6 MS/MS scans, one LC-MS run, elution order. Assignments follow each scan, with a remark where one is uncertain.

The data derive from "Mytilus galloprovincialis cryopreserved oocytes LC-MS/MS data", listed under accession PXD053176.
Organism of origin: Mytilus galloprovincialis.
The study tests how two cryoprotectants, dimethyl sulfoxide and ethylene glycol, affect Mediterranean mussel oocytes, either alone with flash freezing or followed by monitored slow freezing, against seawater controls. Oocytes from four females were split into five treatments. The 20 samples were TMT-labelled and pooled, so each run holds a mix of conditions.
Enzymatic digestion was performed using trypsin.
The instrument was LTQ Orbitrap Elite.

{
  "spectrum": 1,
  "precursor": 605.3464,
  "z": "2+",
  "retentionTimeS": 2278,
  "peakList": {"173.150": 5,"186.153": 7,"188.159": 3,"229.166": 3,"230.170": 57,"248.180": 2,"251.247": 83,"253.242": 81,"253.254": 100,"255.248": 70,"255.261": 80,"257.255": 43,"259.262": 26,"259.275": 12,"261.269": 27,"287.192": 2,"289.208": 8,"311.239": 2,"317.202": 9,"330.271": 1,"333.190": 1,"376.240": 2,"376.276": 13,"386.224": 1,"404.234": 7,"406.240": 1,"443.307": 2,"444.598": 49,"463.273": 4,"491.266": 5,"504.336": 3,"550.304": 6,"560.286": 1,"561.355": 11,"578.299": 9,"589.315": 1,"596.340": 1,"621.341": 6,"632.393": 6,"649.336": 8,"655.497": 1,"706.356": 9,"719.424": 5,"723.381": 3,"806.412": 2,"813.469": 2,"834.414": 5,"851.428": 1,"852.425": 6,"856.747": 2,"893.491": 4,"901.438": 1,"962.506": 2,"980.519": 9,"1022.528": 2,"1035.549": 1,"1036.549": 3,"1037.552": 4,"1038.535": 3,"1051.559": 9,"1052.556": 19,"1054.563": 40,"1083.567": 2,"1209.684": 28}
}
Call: [TMT6plex]-SSSSAGQK[TMT6plex]
Assignment confidence: probable, 90%
Other contenders: none found
Chemical formula: C44[13C]8H90N12[15N]2O18; Calculated monoisotopic mass: 1208.6767 Da; Protein's organism: Mytilus galloprovincialis
Peaks accounted for: 230.170: cleaved tag; 1209.684: parent; 376.276: y1; 561.355: y3; 578.299: b4; 706.356: b6; 317.202: b1; 289.208: a1; 649.336: b5; 404.234: b2; 550.304: a4; 621.341: a5; 632.393: y4; 719.424: y5; 491.266: b3; 834.414: b7; 893.491: y7; 463.273: a3; 504.336: y2; 376.240: a2; 560.286: b4-18; 596.340: parent-18^2; 386.224: b2-18

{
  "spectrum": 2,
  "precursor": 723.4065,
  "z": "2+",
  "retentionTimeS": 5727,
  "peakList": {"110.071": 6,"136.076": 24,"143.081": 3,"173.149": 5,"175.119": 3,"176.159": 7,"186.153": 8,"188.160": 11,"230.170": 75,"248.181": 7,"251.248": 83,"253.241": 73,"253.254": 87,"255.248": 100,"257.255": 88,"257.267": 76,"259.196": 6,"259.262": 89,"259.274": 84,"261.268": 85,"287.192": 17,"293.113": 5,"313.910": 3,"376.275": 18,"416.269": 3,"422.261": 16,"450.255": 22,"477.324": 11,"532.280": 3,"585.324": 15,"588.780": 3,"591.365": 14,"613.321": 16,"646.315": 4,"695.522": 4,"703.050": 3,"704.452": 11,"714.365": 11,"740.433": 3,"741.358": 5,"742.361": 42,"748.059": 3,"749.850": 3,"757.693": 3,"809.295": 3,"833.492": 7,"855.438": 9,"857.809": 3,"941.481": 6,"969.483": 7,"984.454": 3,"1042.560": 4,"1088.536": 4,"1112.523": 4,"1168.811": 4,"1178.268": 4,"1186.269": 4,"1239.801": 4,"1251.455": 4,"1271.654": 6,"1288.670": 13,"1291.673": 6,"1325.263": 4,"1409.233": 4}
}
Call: [TMT6plex]-GYYELNTK[TMT6plex]
Assignment confidence: confident, 99%
Other contenders: none found
Chemical formula: C61[13C]8H106N12[15N]2O19; Calculated monoisotopic mass: 1444.7968 Da
Peaks accounted for: 230.170: cleaved tag; 742.361: b4; 136.076: imm Y; 450.255: b2; 376.275: y1; 287.192: b1; 613.321: b3; 422.261: a2; 585.324: a3; 591.365: y3; 477.324: y2; 714.365: a4; 704.452: y4; 855.438: b5; 969.483: b6; 833.492: y5; 259.196: a1

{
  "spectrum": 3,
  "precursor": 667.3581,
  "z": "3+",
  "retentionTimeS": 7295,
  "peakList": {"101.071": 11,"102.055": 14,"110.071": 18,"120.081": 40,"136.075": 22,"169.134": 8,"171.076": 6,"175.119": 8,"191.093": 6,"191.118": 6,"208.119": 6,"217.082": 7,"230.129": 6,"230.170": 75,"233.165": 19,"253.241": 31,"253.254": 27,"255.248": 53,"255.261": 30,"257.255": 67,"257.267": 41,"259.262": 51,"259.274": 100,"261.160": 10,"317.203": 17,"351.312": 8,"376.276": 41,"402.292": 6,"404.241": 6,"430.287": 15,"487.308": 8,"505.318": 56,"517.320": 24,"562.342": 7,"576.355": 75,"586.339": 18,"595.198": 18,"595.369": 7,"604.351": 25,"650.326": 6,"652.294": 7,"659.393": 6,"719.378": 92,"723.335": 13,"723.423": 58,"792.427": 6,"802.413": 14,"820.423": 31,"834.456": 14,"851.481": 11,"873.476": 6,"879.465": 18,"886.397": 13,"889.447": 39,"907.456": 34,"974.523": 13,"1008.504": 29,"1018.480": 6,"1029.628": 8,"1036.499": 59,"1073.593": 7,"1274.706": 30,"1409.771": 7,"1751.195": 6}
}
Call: [TMT6plex]-SLSSDTSELQFAEK[TMT6plex]
Assignment confidence: confident, 99%
Other contenders: none found
Chemical formula: C81[13C]8H144N18[15N]2O31; Calculated monoisotopic mass: 1999.0515 Da; Protein's organism: Mytilus galloprovincialis
Peaks accounted for: 719.378: b5; 576.355: y3; 230.170: cleaved tag; 1036.499: b8; 723.423: y4; 505.318: y2; 376.276: y1; 120.081: imm F; 889.447: b7-18; 907.456: b7; 820.423: b6; 1008.504: a8; 604.351: b4; 517.320: b3; 879.465: a7; 586.339: b4-18; 317.203: b1; 430.287: b2; 102.055: imm E; 802.413: b6-18; 834.456: y5-17; 851.481: y5; 101.071: imm Q; 487.308: y2-18; 217.082: DT internal; 402.292: a2; 1018.480: b8-18; 792.427: a6
Likely interfering peptide: [TMT6plex]-DFC[Carbamidomethyl]AYVTANAPEGK[TMT6plex]/3 at m/z 667.68, with 562.342: y3; 652.294: b3; 659.393: y4; 723.335: b4; 886.397: b5

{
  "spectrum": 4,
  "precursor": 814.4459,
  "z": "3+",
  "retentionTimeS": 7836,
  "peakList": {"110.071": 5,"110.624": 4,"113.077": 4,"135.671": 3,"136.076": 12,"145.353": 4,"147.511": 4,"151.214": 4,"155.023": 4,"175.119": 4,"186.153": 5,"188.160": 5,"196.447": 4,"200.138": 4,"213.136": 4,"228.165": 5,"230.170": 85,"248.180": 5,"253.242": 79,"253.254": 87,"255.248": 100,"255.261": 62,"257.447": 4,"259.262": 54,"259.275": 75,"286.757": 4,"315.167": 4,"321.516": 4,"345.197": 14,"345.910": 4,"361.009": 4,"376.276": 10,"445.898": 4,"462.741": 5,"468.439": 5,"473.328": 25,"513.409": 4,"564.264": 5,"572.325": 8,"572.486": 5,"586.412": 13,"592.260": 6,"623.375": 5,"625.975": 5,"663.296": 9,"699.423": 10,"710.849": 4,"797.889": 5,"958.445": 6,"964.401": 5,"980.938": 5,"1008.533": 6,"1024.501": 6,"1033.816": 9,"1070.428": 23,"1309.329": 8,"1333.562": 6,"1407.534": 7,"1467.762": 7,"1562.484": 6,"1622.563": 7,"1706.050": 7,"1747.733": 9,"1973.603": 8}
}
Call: [TMT6plex]-DSC[Carbamidomethyl]AYEDISK[TMT6plex]LDLPK[TMT6plex]
Assignment confidence: probable, 90%
Other contenders: none found
Chemical formula: C99[13C]12H180N21[15N]3O34S; Calculated monoisotopic mass: 2440.3128 Da; Protein's organism: Mytilus galloprovincialis
Peaks accounted for: 230.170: cleaved tag; 473.328: y2; 1070.428: b7; 345.197: b1; 586.412: y3; 136.076: imm Y; 376.276: y1; 663.296: b4; 592.260: b3; 564.264: a3

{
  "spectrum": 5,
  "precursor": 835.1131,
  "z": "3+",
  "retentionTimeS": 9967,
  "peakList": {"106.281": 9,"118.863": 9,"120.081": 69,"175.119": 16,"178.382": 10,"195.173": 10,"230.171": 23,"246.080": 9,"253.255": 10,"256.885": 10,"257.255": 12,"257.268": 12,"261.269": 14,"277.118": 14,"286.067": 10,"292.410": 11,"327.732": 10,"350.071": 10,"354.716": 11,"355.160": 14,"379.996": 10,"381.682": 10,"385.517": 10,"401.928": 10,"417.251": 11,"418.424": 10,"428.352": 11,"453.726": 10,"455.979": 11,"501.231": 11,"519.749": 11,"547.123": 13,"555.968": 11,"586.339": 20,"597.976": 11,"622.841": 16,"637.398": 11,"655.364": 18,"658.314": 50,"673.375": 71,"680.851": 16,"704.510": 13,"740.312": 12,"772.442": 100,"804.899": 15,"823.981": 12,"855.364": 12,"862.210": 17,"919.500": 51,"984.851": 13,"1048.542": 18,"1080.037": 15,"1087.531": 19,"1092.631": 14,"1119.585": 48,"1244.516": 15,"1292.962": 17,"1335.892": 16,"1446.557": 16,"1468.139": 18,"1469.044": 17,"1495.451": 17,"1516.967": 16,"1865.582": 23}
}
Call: [TMT6plex]-INESVFEAVVVTNTIPQEER
Assignment confidence: probable, 90%
Other contenders: none found
Chemical formula: C107[13C]4H180N27[15N]O37; Calculated monoisotopic mass: 2502.3169 Da; Protein's organism: Mytilus galloprovincialis
Peaks accounted for: 772.442: b5; 673.375: b4; 120.081: imm F; 919.500: b6; 658.314: y5; 1119.585: b8; 230.171: cleaved tag; 586.339: b3; 1087.531: y9; 1048.542: b7; 655.364: b4-18; 175.119: y1; 277.118: FE internal; 355.160: PQE internal

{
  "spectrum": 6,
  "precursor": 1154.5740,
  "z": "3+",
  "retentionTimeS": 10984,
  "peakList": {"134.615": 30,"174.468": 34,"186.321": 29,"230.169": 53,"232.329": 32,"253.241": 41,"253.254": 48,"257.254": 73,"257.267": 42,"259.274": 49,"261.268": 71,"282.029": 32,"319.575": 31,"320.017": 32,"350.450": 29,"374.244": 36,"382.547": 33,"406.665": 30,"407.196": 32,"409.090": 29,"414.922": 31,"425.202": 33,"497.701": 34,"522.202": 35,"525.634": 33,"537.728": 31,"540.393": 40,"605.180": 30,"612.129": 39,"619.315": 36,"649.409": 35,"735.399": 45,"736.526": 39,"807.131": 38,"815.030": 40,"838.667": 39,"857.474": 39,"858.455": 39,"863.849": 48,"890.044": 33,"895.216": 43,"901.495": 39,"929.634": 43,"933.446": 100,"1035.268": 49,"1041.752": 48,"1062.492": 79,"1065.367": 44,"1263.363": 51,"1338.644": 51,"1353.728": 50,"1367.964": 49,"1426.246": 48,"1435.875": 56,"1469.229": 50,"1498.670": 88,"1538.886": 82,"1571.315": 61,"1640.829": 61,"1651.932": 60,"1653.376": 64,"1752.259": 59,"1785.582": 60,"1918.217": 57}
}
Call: [TMT6plex]-DC[Carbamidomethyl]ILSDEIYC[Carbamidomethyl]PPETSVLLASYAC[Carbamidomethyl]QAK[TMT6plex]
Assignment confidence: possible, 60%
Other contenders: none of these (possible, 40%)
Peaks accounted for: 933.446: b6; 1498.670: b10; 1062.492: b7; 230.169: cleaved tag; 1338.644: b9; 1353.728: y10; 735.399: y4